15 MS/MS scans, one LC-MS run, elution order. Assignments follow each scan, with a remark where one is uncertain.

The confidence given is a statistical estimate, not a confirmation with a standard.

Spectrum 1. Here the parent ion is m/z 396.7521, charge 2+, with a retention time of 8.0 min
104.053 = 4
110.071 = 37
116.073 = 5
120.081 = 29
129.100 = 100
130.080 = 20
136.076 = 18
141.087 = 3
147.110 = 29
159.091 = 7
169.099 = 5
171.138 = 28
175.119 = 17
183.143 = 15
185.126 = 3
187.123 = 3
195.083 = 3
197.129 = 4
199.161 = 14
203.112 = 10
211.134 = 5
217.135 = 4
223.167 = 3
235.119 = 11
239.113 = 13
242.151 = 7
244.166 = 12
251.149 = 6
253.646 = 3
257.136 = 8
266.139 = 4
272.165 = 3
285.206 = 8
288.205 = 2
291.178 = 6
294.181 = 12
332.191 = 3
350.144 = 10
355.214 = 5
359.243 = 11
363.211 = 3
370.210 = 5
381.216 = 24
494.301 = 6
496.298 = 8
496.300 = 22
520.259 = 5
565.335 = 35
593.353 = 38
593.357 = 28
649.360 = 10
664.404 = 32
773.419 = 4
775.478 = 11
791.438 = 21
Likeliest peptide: KVAISFK
Estimated probability: 95%
Competing matches: none
Theoretical neutral mass: 791.4905 Da
Marked peaks:
* 147.110 = y1
* 294.181 = y2
* 381.216 = y3
* 494.301 = y4
* 565.335 = y5
* 664.404 = y6
* 120.081 = immonium F

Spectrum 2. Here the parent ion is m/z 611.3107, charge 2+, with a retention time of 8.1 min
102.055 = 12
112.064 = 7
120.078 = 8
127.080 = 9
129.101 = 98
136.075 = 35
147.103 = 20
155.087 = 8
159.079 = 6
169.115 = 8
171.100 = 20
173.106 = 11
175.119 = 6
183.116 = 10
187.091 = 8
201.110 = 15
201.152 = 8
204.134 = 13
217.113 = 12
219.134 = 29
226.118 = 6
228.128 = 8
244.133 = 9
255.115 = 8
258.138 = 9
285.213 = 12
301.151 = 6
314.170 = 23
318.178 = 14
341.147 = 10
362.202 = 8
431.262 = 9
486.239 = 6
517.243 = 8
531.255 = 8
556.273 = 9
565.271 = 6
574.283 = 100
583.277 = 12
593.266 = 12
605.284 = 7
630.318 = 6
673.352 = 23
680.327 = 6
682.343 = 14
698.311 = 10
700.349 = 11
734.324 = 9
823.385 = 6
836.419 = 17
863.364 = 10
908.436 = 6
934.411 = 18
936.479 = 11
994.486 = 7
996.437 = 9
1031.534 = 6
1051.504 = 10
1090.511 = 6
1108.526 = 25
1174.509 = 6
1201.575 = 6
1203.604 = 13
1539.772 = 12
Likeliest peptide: LGGGTYVPDQSK
Estimated probability: 98%
Competing matches: none
Theoretical neutral mass: 1220.6037 Da
Marked peaks:
* 362.202 = y3
* 574.283 = y5
* 673.352 = y6
* 836.419 = y7
* 994.486 = y9
* 1051.504 = y10
* 1108.526 = y11
* 129.101 = y1-H2O
* 556.273 = y5-H2O
* 1090.511 = y11-H2O
* 531.255 = b6-H2O
* 630.318 = b7-H2O
* 341.147 = int. PDQ
* 136.075 = immonium Y
Probable co-eluting peptide: YKGEVSHDGSNLIINGK, charge 3, m/z 610.98; its peaks: y2 204.134, y3 318.178, y4 431.262, b11 1174.509, y15 1539.772

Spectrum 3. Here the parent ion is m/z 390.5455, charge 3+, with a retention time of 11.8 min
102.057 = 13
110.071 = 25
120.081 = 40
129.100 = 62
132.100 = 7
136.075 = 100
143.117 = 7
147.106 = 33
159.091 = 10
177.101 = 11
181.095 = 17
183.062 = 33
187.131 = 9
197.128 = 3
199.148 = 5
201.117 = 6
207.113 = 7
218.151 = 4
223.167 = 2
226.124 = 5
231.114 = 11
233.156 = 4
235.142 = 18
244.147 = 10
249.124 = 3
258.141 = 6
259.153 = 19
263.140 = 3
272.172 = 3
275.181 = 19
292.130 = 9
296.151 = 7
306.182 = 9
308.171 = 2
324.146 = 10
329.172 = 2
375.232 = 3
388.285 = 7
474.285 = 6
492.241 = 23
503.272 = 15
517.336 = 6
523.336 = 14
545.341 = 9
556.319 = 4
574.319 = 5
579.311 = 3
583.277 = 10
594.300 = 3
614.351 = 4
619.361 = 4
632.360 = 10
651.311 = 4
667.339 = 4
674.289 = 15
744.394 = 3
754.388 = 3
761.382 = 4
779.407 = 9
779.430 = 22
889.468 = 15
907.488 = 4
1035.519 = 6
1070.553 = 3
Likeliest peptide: VYQFEDIKK
Estimated probability: 80%
Competing matches: none
Marked peaks:
* 632.360 = y5
* 779.430 = y6
* 907.488 = y7
* 1070.553 = y8
* 263.140 = b2
* 614.351 = y5-H2O
* 308.171 = y5-NH3²⁺
* 889.468 = y7-H2O
* 235.142 = a2
* 120.081 = immonium F
* 136.075 = immonium Y

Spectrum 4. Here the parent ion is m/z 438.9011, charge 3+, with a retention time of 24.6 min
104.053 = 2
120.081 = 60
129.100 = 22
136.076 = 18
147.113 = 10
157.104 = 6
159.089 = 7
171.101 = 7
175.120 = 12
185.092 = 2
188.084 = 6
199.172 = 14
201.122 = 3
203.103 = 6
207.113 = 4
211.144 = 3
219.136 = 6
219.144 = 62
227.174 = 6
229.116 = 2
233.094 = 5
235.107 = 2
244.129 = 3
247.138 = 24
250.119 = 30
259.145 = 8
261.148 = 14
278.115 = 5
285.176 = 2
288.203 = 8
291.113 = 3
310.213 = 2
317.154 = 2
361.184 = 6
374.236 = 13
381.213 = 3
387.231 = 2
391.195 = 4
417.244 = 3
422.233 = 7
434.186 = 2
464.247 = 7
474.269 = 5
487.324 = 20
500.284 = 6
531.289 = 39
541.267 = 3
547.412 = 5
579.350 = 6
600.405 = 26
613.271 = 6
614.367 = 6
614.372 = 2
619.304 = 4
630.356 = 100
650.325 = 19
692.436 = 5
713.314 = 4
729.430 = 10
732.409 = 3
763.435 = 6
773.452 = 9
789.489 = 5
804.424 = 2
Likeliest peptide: unidentified

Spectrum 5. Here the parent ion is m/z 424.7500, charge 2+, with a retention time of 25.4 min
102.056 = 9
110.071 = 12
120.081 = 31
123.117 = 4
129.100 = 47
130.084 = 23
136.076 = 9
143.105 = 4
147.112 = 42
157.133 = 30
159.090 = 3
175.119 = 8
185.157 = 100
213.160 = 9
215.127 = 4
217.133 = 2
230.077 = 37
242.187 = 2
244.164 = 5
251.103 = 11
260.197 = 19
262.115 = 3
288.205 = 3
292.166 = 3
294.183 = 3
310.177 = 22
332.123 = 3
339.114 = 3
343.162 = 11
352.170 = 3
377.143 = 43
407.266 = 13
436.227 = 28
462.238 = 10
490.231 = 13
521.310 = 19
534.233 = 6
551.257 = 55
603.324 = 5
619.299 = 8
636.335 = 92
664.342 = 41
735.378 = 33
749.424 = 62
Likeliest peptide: VIDNFLK
Estimated probability: 90%
Competing matches: none
Theoretical neutral mass: 847.4804 Da
Marked peaks:
* 147.112 = y1
* 260.197 = y2
* 407.266 = y3
* 521.310 = y4
* 636.335 = y5
* 749.424 = y6
* 213.160 = b2
* 242.187 = y2-H2O
* 310.177 = b3-H2O
* 343.162 = int. IDN
* 377.143 = int. DNF
* 490.231 = int. IDNF
* 120.081 = immonium F

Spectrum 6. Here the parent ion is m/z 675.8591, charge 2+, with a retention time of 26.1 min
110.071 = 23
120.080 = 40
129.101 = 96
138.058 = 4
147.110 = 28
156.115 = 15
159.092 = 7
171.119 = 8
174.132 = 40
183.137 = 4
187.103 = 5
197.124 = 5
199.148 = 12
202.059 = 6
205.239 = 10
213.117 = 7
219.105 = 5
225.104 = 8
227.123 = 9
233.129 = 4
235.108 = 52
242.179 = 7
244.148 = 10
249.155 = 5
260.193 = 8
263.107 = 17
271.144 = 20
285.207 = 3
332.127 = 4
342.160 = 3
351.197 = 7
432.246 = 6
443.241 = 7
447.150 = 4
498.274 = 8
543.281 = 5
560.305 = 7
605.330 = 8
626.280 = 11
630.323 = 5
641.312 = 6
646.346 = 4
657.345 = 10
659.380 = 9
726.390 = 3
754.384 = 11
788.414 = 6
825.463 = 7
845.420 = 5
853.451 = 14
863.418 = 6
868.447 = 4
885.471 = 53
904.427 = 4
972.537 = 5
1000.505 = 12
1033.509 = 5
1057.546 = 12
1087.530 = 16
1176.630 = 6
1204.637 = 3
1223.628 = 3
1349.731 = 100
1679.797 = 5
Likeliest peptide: RPEGNSIVFGFK
Estimated probability: 70%
Competing matches: none
Marked peaks:
* 147.110 = y1
* 351.197 = y3
* 498.274 = y4
* 641.312 = b6
* 754.384 = b7
* 853.451 = b8
* 1000.505 = b9
* 1057.546 = b10
* 129.101 = y1-H2O
* 726.390 = a7
* 120.080 = immonium F

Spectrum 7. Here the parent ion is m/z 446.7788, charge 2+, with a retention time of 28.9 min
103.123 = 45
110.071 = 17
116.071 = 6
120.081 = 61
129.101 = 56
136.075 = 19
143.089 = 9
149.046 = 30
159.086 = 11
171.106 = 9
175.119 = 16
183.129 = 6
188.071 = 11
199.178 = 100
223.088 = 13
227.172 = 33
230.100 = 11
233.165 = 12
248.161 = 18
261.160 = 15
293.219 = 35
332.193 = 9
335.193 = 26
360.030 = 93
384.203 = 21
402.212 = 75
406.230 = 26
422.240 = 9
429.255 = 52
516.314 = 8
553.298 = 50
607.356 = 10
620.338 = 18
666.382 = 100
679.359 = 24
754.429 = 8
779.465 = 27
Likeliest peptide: IIIFASTK
Estimated probability: 98%
Competing matches: none
Theoretical neutral mass: 891.5430 Da
Marked peaks:
* 248.161 = y2
* 335.193 = y3
* 406.230 = y4
* 553.298 = y5
* 666.382 = y6
* 779.465 = y7
* 129.101 = y1-H2O
* 199.178 = a2
* 233.165 = int. IF-CO
* 261.160 = int. IF
* 120.081 = immonium F

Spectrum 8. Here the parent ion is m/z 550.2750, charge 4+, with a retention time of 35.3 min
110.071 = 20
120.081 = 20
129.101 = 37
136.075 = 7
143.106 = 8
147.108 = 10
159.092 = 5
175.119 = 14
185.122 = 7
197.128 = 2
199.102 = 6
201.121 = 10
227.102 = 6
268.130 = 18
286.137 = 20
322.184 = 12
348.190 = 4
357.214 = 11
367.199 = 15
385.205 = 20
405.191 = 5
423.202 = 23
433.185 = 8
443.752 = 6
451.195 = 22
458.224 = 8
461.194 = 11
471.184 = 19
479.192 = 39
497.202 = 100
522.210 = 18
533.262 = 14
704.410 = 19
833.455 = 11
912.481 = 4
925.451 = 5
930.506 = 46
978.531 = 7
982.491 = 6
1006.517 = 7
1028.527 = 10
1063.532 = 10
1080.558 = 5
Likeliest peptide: not identified

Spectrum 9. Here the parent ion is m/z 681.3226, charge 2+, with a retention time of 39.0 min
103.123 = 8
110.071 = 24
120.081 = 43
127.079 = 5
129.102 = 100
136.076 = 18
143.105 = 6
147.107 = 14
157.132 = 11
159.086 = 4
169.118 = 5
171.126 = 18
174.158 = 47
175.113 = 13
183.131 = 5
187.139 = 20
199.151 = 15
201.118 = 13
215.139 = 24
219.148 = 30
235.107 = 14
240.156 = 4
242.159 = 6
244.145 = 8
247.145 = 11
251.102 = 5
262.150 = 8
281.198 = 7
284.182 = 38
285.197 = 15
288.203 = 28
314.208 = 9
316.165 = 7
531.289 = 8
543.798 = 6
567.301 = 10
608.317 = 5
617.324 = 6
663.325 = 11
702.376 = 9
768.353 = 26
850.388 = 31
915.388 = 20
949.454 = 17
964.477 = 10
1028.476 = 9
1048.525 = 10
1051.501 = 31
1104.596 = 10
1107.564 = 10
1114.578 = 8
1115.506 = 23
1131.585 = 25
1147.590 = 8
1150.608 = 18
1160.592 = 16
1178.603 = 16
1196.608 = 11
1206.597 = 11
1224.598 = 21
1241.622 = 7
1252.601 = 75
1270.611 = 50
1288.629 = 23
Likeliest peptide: VFSLM[Oxidation]SDYDIR
Estimated probability: 85%
Competing matches: none
Theoretical neutral mass: 1360.6333 Da
Marked peaks:
* 288.203 = y2
* 768.353 = y6
* 915.388 = y7
* 1028.476 = y8
* 1115.506 = y9
* 247.145 = b2
* 964.477 = y8-CH4SO
* 1051.501 = y9-CH4SO
* 316.165 = b3-H2O
* 663.325 = b6-H2O
* 219.148 = a2
* 120.081 = immonium F
* 136.076 = immonium Y

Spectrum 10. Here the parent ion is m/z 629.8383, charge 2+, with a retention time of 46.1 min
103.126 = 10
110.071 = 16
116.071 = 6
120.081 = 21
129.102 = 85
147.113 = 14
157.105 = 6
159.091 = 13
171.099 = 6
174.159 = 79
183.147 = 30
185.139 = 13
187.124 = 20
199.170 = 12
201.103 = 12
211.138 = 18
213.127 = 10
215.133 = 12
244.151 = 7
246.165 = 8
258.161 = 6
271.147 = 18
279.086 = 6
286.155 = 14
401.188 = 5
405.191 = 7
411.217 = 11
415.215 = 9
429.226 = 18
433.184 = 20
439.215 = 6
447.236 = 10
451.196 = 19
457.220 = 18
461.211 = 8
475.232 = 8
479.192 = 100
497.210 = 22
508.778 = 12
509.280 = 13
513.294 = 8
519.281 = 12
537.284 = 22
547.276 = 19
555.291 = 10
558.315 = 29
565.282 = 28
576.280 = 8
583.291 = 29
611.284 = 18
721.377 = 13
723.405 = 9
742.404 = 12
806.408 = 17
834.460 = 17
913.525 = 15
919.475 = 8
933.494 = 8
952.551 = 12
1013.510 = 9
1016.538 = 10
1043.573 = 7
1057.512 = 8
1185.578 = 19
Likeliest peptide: no peptide assigned

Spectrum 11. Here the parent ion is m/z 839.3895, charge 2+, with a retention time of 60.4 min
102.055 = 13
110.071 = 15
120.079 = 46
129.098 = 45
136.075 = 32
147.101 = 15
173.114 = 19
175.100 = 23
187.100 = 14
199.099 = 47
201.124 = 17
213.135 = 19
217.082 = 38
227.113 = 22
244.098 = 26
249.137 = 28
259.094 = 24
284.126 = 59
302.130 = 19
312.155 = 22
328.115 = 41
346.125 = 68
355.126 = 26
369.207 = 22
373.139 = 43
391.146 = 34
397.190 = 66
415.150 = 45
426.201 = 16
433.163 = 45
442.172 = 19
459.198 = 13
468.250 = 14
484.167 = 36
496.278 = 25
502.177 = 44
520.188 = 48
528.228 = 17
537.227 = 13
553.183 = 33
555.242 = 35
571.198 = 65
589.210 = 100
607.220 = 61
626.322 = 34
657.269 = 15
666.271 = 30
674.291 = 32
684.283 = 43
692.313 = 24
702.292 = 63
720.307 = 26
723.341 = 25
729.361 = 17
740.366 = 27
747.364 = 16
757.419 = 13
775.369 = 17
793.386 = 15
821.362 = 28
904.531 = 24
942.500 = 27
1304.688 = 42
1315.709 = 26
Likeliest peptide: none found

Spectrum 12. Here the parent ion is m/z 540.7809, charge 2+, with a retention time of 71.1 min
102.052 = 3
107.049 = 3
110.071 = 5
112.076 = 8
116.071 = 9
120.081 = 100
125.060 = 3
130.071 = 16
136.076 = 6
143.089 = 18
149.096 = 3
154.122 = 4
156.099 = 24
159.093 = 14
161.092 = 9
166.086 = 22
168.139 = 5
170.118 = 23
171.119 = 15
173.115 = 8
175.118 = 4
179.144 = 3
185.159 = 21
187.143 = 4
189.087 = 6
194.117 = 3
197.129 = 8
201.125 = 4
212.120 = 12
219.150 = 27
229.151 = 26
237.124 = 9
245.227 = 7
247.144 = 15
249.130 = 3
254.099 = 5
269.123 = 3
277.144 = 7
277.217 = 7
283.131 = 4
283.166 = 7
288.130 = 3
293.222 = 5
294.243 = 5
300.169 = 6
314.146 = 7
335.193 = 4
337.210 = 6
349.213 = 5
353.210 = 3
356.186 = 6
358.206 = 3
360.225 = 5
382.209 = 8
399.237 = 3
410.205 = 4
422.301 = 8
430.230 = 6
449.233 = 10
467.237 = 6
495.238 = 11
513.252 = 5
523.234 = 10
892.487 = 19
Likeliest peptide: no reliable match

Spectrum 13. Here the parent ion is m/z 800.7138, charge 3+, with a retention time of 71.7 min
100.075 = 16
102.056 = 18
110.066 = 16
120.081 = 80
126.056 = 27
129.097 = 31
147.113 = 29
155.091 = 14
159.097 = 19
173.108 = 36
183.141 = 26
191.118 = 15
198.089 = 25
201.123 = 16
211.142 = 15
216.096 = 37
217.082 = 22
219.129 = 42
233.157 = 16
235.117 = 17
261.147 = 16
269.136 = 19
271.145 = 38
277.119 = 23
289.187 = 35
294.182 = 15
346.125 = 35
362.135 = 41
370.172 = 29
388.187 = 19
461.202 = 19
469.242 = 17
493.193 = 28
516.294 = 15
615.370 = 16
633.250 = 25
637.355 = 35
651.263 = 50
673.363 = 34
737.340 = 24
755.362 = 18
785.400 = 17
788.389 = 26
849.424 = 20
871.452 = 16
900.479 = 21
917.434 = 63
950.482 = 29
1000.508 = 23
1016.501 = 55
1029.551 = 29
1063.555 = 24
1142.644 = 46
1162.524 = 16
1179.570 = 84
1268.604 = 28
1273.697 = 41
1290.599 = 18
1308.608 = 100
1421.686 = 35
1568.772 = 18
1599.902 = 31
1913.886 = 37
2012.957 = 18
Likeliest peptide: ATNTVSEEFIEYVEDHELFK
Estimated probability: 99%
Competing matches: none
Theoretical neutral mass: 2399.1169 Da
Marked peaks:
* 147.113 = y1
* 294.182 = y2
* 673.363 = y5
* 788.389 = y6
* 917.434 = y7
* 1016.501 = y8
* 1179.570 = y9
* 1308.608 = y10
* 1421.686 = y11
* 1568.772 = y12
* 1913.886 = y15
* 2012.957 = y16
* 388.187 = b4
* 1162.524 = y9-NH3
* 1290.599 = y10-H2O
* 370.172 = b4-H2O
* 469.242 = b5-H2O
* 346.125 = int. SEE
* 493.193 = int. SEEF
* 102.056 = immonium E
* 120.081 = immonium F

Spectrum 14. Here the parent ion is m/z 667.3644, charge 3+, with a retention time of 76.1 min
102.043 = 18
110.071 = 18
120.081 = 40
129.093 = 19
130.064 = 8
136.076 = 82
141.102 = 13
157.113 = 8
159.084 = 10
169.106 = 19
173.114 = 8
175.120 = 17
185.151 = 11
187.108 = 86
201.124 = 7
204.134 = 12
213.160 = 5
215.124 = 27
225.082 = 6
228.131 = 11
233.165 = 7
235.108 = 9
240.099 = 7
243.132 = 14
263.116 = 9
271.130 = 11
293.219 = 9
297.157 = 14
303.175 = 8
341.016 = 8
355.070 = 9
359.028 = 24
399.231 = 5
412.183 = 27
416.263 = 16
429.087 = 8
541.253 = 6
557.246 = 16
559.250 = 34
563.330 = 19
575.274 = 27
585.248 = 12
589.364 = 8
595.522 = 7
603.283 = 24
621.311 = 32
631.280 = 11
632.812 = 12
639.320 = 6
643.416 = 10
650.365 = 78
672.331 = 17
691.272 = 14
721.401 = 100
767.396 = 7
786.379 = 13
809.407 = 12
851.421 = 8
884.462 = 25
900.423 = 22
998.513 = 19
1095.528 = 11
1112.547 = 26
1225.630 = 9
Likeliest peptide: no peptide assigned

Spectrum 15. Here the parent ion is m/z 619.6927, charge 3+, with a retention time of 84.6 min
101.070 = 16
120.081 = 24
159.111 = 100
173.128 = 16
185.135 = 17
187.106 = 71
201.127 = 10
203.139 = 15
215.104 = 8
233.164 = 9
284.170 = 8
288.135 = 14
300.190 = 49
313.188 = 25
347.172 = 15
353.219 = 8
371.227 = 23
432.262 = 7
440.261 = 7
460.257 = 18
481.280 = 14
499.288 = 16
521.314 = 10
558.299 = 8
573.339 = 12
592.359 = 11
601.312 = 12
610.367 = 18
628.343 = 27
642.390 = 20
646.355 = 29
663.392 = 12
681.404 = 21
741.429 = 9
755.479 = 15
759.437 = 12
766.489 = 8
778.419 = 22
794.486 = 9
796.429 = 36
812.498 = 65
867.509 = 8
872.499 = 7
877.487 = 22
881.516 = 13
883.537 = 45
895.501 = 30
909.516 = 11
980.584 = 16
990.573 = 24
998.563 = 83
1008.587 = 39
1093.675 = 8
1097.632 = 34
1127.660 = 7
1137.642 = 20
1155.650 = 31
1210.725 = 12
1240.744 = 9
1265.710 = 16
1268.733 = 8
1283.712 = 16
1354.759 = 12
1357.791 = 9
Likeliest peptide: LSVLMGLYPAVRDPVVK
Estimated probability: 25%
Competing matches: none
Marked peaks:
* 173.128 = y3²⁺
* 812.498 = y7
* 883.537 = y8
* 980.584 = y9
* 872.499 = y16²⁺
* 201.127 = b2
* 300.190 = b3
* 877.487 = b8
* 794.486 = y7-H2O
* 1283.712 = b12-NH3

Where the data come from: The proteins were cleaved with trypsin.